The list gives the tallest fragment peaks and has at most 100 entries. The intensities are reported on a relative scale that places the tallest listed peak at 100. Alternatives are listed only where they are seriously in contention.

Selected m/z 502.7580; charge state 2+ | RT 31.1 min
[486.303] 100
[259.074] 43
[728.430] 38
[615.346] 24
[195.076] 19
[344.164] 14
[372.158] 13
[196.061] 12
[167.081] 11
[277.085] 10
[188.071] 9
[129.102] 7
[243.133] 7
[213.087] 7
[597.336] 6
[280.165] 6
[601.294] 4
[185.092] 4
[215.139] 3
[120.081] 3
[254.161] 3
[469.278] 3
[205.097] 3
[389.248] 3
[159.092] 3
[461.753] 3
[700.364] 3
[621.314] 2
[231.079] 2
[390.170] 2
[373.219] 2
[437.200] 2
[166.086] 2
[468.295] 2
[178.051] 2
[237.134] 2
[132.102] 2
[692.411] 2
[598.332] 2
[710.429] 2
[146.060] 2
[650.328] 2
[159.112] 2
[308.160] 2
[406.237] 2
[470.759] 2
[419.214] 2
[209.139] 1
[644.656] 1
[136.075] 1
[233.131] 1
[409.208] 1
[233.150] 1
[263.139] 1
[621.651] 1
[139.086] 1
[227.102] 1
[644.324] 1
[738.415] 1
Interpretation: EM[Oxidation]IEPRTL (99%)
Calculated monoisotopic mass: 1003.5008 Da | Cleavages seen: 6 of 7 | Protein: Small ribosomal subunit protein uS9 (RPS16, P62249) | Taxon: Homo sapiens | Neutral mass: 1003.501 Da | Order taken from the database: E1-M2
Ions assigned: 132.102 (y1), 213.087 (b2-CH4SO), 215.139 (y2-H2O), 227.102 (int EP), 233.150 (y2), 243.133 (int IE), 254.161 (int PR), 259.074 (b2-H2O), 277.085 (b2), 372.158 (b3-H2O), 389.248 (y3), 390.170 (b3), 468.295 (y4-H2O), 469.278 (y4-NH3), 470.759 (p-CH4SO^2+), 486.303 (y4), 597.336 (y5-H2O), 615.346 (y5), 728.430 (y6)

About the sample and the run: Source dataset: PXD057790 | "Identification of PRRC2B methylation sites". Biological source: Homo sapiens. The sample was digested using chymotrypsin. Instrument: Q Exactive (fragmentation by HCD).